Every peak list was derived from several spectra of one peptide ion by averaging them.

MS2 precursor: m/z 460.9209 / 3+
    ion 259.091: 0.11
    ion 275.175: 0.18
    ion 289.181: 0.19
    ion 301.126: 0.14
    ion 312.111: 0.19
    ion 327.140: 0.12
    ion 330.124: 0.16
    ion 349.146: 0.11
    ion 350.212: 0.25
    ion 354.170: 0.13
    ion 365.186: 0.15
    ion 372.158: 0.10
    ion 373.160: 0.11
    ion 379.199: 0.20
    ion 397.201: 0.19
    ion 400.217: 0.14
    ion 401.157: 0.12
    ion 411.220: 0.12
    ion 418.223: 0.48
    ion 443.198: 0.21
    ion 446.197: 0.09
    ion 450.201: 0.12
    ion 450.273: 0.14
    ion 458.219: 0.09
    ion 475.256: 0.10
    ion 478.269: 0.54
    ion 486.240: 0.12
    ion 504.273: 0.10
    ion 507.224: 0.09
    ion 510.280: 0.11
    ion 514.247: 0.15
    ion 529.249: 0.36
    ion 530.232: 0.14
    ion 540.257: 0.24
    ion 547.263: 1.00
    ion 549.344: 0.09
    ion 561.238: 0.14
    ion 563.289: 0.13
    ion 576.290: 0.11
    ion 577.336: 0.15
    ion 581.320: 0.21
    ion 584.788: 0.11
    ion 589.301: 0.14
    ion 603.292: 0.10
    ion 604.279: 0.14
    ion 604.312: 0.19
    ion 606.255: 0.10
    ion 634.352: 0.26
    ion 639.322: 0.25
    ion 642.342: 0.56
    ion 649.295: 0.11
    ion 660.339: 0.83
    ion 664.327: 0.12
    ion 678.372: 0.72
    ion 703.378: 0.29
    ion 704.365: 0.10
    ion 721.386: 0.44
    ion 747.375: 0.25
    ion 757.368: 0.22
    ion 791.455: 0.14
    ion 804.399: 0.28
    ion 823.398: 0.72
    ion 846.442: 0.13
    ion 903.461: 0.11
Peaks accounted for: int(EE) at 259.091 | y3 at 289.181 | int(EEA-H2O) at 312.111 | int(EEA) at 330.124 | b3 at 350.212 | y7-H2O²⁺ at 365.186 | int(LHQ) at 379.199 | y4-H2O at 400.217 | int(EEAA) at 401.157 | y4 at 418.223 | a4 at 450.273 | b4 at 478.269 | y5-H2O at 529.249 | y5-NH3 at 530.232 | y5 at 547.263 | a5 at 549.344 | b5 at 577.336 | y11²⁺ at 584.788 | b6 at 634.352 | y6 at 660.339 | b7-H2O at 703.378 | b7-NH3 at 704.365 | b7 at 721.386 | y7 at 747.375 | y8 at 804.399 | y9 at 903.461
Putative peptide: VLHQVGSLEEAAK
Est. probability: 0.99
PTMs: none
Monoisotopic mass: 1379.7409 Da
Share of listed intensity explained: 51%
Bonds covered: 9 of 12
Order not shown by the fragments: V1-L2, A11-K13

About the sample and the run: The sample was obtained from Zea mays. Fragmentation was done with CID.